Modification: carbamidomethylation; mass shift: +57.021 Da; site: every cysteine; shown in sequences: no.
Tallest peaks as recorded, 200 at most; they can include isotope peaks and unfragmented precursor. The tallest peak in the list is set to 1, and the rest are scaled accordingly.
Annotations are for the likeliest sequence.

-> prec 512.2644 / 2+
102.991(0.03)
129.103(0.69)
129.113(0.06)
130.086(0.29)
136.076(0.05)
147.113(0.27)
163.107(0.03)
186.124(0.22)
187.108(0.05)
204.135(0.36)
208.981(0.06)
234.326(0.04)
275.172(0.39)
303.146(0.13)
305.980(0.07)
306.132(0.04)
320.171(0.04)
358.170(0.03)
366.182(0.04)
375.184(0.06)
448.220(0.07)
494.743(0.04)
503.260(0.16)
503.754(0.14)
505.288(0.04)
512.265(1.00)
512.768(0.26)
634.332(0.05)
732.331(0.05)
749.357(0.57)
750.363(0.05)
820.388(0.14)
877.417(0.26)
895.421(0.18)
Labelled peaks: 129.103 (y1-H2O) | 129.113 (Imm-R) | 130.086 (y1-NH3) | 136.076 (Imm-Y) | 147.113 (y1) | 186.124 (y2-H2O) | 187.108 (y2-NH3) | 204.135 (y2) | 275.172 (y3) | 303.146 (b2-NH3) | 320.171 (b2) | 366.182 (b6-H2O^2+) | 375.184 (b6^2+) | 503.260 (precursor-H2O^2+) | 503.754 (precursor-NH3^2+) | 505.288 (b4) | 512.265 (precursor^2+) | 512.768 (precursor^2+ iso1) | 634.332 (b5) | 732.331 (b6-NH3) | 749.357 (b6) | 750.363 (b6 iso1) | 820.388 (b7) | 877.417 (b8)
Top hit: YRGKEDAGK, very high
Formula: C43H70N14O15; Monoisotopic mass: 1022.5145 Da; Precursor mass error: -0.3 ppm; Share of listed intensity explained: 90%; Backbone bonds with an ion: 6 of 8; Protein: Protein RER1 (RER1, O15258); Protein positions: 184-192; Species: Homo sapiens; Observed mass: 1022.514 Da

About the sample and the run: The sample material stems from Homo sapiens. Sample conditions: run type: fraction series; material: kidney cortex biopsy, pooled; fraction: gel slice 05. Cleavage enzyme: trypsin. The spectra were recorded on Q Exactive HF.